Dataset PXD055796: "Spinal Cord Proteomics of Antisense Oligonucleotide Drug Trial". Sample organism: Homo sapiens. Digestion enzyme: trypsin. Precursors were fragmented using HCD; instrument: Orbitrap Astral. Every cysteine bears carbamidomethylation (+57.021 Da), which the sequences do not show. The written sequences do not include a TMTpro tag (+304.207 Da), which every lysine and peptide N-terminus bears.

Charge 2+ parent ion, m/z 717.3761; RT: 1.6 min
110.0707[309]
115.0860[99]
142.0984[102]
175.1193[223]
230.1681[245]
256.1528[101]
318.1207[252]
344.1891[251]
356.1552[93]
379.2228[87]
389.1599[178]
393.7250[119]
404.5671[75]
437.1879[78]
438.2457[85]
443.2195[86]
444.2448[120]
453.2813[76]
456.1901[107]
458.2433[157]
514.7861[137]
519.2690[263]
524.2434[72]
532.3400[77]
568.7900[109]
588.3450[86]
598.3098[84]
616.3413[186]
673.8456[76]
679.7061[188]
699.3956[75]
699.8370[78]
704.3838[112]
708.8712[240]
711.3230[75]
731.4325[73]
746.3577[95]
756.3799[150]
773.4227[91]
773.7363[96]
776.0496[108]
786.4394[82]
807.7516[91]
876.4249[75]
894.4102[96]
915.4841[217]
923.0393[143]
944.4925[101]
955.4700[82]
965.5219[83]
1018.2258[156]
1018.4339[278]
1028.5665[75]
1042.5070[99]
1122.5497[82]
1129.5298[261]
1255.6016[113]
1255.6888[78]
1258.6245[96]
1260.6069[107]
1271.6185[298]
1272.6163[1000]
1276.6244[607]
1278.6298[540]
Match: SSHAVELACR
ID confidence: high, 99%
Mods: only the fixed ones; Theoretical neutral mass: 1432.7417 Da; Matched intensity: 24%; Bonds covered: 7 of 9; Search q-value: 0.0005; Species: Homo sapiens
Peak identities:
immonium H	110.0707
y4	519.2690
y2-NH3	318.1207
y1	175.1193
b6	915.4841
b3	616.3413
y3-NH3	389.1599
b6++	458.2433
b7++	514.7861
b5++	393.7250
y9	1042.5070
a3	588.3450
y8	955.4700
b5	786.4394
b7	1028.5665